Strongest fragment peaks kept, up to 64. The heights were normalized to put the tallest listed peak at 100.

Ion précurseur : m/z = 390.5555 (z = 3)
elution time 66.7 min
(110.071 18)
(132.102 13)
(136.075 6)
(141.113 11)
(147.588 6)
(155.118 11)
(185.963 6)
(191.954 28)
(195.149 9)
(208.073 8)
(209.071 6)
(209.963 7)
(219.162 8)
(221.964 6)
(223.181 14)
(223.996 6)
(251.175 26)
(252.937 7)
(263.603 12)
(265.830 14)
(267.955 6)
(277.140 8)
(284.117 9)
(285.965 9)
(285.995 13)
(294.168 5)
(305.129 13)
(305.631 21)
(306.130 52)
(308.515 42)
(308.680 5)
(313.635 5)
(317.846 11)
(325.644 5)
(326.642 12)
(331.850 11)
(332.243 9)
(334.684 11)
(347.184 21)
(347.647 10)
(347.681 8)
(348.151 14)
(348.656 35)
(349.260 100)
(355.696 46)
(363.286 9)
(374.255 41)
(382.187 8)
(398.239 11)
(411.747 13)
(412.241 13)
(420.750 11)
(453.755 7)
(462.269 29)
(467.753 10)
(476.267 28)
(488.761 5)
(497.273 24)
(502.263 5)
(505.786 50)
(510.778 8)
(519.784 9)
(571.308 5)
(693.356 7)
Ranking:
#1 HRYPRIQSI 98%
Modified residues: none | Calculated monoisotopic mass: 1168.6465 Da | Intensity explained: 20% | Bond coverage: 5 of 8 | Protein match: Tumor necrosis factor ligand superfamily member 4 (TNFSF4, P23510) | Species: Homo sapiens | Observed mass: 1168.645 Da | Residues the ladder does not order: H1-R2, Y3-R5
Fragment matches:
mz,ion
110.071,imm. H
132.102,y1
136.075,imm. Y
147.588,b2^2+
277.140,b2-NH3
294.168,b2
347.184,b5-NH3^2+
355.696,b5^2+
412.241,b6^2+
467.753,b7-NH3^2+
476.267,b7^2+
510.778,b8-H2O^2+
519.784,b8^2+
693.356,b5-NH3

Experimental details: The sample was prepared from Homo sapiens. Recorded for this sample: material: peripheral blood mononuclear cells; clinical group: acute myeloid leukemia; extract: HLA-bound peptides (immunoprecipitation). Proteolytic digestion was not part of the sample preparation. MS2 fragmentation method: HCD.